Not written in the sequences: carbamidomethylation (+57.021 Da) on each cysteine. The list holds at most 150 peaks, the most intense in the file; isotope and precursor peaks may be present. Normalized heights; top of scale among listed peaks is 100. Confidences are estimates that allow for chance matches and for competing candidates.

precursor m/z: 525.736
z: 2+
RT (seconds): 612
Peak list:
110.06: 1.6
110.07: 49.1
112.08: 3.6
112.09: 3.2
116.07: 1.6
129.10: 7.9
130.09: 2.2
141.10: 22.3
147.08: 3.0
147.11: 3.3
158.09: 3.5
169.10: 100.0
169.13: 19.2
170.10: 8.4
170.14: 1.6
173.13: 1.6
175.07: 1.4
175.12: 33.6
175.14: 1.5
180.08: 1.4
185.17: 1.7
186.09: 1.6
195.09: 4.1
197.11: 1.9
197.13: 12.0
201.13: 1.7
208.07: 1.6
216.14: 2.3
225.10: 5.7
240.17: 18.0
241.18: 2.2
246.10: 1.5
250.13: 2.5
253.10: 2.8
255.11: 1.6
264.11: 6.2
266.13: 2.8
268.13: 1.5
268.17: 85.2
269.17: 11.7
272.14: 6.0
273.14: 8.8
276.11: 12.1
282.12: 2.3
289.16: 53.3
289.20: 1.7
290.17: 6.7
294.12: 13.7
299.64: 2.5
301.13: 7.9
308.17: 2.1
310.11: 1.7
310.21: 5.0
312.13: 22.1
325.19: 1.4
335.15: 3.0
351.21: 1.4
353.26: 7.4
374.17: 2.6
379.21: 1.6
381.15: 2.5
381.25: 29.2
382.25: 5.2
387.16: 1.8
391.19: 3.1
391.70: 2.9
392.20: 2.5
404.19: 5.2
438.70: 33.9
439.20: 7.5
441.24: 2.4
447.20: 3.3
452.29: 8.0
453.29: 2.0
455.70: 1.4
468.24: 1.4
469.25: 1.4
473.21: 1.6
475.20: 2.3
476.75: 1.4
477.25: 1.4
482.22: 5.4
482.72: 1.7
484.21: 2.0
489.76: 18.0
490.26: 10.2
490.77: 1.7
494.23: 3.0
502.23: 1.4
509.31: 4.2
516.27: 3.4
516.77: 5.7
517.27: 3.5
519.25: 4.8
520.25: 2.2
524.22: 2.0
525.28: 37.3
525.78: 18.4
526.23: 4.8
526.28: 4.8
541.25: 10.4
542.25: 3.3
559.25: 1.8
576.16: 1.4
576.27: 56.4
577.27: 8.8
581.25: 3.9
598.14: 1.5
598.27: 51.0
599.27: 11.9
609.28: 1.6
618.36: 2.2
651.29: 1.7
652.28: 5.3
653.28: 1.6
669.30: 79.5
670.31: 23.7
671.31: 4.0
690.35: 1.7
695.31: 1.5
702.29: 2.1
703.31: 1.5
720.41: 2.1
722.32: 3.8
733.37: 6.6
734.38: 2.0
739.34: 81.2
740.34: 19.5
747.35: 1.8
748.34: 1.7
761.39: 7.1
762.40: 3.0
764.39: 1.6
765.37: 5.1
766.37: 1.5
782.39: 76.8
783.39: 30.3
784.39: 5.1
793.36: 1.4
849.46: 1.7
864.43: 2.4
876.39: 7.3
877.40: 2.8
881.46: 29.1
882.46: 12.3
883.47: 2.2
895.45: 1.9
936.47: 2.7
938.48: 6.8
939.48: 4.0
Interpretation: SSHYGQTDR
Reliability: 99%
Formula: C42H63N15O17
Monoisotopic mass: 1049.4526 Da
Cleavages seen: 7 of 8
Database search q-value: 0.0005
Protein's organism: Bos taurus
Residues the ladder does not order: T7-D8
Peak identities:
* 739.34 = y6
* 576.27 = y5
* 110.07 = Imm-H
* 438.70 = y7(2+)
* 175.12 = y1
* 312.13 = b3
* 740.34 = y6 M+1
* 294.12 = b3-H2O
* 577.27 = y5 M+1
* 439.20 = y7(2+) M+1
* 876.39 = y7
* 272.14 = y2-H2O
* 482.22 = y8(2+)
* 519.25 = y4
* 158.09 = y1-NH3
* 112.09 = Imm-R-NH3
* 391.19 = y3
* 147.08 = a2
* 374.17 = y3-NH3
* 559.25 = y5-NH3
* 482.72 = y8(2+) M+1
* 473.21 = y8-H2O(2+)
* 502.23 = y4-NH3
* 175.07 = b2

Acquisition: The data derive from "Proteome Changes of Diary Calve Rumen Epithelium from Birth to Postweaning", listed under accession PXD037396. The material is from Bos taurus. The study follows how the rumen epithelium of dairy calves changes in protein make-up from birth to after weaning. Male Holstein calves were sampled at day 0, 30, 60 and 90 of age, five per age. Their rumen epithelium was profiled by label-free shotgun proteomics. Recorded for this sample: strain: Holstein; material: rumen epithelium. Digestion of the proteins employed trypsin. The peptide ions were fragmented by HCD; the mass spectrometer was Q Exactive HF.